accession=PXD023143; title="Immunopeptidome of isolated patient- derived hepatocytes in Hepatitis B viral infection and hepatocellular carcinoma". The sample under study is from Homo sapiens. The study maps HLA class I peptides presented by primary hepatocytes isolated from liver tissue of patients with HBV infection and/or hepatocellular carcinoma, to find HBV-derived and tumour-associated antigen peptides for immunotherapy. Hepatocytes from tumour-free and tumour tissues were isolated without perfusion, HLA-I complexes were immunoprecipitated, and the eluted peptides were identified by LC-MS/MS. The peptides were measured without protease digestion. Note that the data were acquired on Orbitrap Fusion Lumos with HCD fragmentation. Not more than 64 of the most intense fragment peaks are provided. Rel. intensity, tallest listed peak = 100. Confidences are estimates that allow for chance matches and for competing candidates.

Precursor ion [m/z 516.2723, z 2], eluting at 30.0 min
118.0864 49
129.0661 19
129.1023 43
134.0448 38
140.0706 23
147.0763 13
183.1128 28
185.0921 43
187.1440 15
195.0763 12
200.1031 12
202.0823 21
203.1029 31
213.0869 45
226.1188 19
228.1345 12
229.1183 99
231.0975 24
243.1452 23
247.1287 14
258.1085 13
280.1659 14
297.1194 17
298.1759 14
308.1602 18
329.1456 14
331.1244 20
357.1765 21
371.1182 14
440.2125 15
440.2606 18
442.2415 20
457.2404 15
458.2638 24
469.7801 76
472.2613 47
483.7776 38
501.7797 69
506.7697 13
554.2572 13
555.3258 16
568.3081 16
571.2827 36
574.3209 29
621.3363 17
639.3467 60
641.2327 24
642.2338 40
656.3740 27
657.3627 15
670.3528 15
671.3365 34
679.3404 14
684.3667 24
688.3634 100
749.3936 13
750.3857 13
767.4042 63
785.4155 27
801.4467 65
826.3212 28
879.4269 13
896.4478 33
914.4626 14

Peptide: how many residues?
The peptide is 9 residues long.

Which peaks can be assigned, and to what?
- y6, 688.3634
- y2-H2O, 229.1183
- y7, 801.4467
- b7-H2O, 767.4042
- b6-H2O, 639.3467
- y1, 118.0864
- b2-H2O, 213.0869
- y6-NH3, 671.3365
- b8-H2O, 896.4478
- a2, 203.1029
- y5, 574.3209
- b7, 785.4155
- b2, 231.0975
- internal NK, 243.1452
- y3-H2O, 357.1765
- internal NKAQ, 442.2415
- b5-H2O, 568.3081
- b6, 657.3627
- internal KAQE, 457.2404
- b4-H2O, 440.2125
- y6-H2O, 670.3528
- b8, 914.4626
- y2, 247.1287
- internal AQE, 329.1456
- internal QE, 258.1085
- internal IN, 228.1345
- internal AQ, 200.1031

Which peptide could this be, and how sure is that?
{"ETINKAQEV": "99%"}

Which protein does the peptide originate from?
Golgin subfamily A member 4 (GOLGA4, Q13439), residues 2018 to 2026.